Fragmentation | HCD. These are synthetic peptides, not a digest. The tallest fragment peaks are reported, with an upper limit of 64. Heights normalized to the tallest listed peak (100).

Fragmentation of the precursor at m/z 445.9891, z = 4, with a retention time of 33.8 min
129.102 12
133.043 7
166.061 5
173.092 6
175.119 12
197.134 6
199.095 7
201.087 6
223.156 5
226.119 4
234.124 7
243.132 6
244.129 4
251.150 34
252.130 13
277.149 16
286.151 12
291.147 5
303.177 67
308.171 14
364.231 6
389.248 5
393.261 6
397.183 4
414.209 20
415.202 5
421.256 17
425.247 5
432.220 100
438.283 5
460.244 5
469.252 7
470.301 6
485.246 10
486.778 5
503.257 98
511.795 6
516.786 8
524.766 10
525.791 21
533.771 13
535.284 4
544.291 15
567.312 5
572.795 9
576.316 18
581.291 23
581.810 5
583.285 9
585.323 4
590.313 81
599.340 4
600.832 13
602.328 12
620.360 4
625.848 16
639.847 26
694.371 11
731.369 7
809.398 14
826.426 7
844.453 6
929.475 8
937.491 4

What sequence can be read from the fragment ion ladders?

Precursor m/z 445.9891, charge 4+, neutral mass 1779.927 Da.

Series: y; read from: C-terminus; start: water plus a proton (19.018):
y1 175.119: +156.101 = R
y2 303.177: +128.058 = Q
y3 432.220: +129.043 = E
y4 503.257: +71.037 = A
y5 602.328: +99.071 = V
y6 731.369: +129.041 = E
y7 844.453: +113.084 = L/I
Gap between the last y ion and the whole peptide (MH+): 936.48 = an unassigned stretch

b ladder, read from the N-terminal end, beginning with a proton (1.007):
b2 251.150: +250.143 = maybe H + L/I; order not shown
b3 308.171: +57.021 = G
b4 421.256: +113.085 = L/I
b5 581.291: +160.035 = C(+57.02)
b6 694.371: +113.080 = L/I
b7 809.398: +115.027 = D
b8 937.491: +128.093 = K

Partial sequence: [250.143 Da]GLC[+57.0215]LDKLEVAEQR. Leu and Ile weigh the same, so both are written L.

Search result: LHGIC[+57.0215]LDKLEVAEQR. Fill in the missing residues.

The gap of 250.143 is LH, calculated 250.143.
Calculated mass 1779.930 Da; observed 1779.927 Da.

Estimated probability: 99%
Matched peaks: 133.043: immonium C(cam), 173.092: internal-AE-28, 175.119: y1, 201.087: internal-AE, 223.156: a2, 243.132: internal-LE, 244.129: internal-DK, 251.150: b2, 252.130: y4^2+, 286.151: y2-17, 291.147: b5^2+, 303.177: y2, 308.171: b3, 393.261: a4, 414.209: y3-18, 421.256: b4, 432.220: y3, 460.244: b8-18^2+, 469.252: b8^2+, 485.246: y4-18, 486.778: y8^2+, 503.257: y4, 516.786: b9-18^2+, 525.791: b9^2+, 535.284: y9-18^2+, 544.291: y9^2+, 581.291: b5, 590.313: b10^2+, 600.832: y10^2+, 602.328: y5, 639.847: b11^2+, 694.371: b6, 731.369: y6, 809.398: b7, 844.453: y7, 937.491: b8